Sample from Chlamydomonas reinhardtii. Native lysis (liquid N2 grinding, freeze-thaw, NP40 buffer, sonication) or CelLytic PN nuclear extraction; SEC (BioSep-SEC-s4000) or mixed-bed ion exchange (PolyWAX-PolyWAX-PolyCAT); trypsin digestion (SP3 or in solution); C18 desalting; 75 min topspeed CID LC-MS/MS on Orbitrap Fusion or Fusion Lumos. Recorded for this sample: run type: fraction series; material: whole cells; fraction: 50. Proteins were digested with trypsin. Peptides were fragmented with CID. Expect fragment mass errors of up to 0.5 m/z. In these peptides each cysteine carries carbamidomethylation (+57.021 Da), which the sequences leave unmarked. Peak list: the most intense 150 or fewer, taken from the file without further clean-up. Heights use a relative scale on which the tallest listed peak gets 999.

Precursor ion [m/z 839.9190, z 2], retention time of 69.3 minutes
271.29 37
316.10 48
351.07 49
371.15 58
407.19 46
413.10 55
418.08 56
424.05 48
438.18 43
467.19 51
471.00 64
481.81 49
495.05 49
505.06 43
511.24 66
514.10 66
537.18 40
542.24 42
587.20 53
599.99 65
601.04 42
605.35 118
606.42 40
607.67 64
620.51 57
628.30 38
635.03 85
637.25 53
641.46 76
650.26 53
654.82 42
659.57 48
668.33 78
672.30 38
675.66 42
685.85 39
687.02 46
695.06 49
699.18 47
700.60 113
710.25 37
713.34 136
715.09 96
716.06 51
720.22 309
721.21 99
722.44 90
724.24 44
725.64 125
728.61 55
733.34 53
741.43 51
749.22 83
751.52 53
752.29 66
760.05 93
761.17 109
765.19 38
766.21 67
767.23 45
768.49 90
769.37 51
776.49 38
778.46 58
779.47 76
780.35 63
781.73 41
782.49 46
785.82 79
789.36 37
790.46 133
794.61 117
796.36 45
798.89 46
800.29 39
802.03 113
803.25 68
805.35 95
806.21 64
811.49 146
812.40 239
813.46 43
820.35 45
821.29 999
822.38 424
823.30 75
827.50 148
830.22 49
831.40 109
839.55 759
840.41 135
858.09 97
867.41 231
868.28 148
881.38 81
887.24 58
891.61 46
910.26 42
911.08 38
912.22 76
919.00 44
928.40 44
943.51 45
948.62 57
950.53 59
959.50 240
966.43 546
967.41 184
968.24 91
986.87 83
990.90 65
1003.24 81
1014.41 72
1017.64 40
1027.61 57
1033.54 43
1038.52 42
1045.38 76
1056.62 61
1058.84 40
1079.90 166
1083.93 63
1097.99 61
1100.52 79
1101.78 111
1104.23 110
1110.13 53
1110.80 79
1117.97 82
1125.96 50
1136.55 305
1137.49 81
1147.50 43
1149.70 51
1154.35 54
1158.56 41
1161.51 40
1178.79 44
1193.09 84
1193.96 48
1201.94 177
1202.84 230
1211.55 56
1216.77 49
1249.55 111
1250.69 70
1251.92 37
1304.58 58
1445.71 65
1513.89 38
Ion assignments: 371.15 y(3)-H2O, 605.35 y(5), 606.42 y(5) 13C, 713.34 b(8), 720.22 y(6), 721.21 y(6) 13C, 725.64 y(13)^2, 761.17 y(14)^2, 812.40 b(9), 813.46 b(9) 13C, 867.41 y(7), 868.28 y(7) 13C, 959.50 b(10), 966.43 y(8), 967.41 y(8) 13C, 1056.62 b(11)-H2O, 1136.55 y(10), 1137.49 y(10) 13C, 1249.55 y(11), 1250.69 y(11) 13C
Matches: {"ASAAELGIVFDTDVDR": "99%"}
Calculated mass: 1677.8210 Da | Precursor error: +1.5 ppm | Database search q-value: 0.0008 | Source protein: phosphoglucomutase (alpha-D-glucose-1,6-bisphosphate-dependent) (CHLRE_03g144707v5, A0A2K3DV69) | Location: 441-456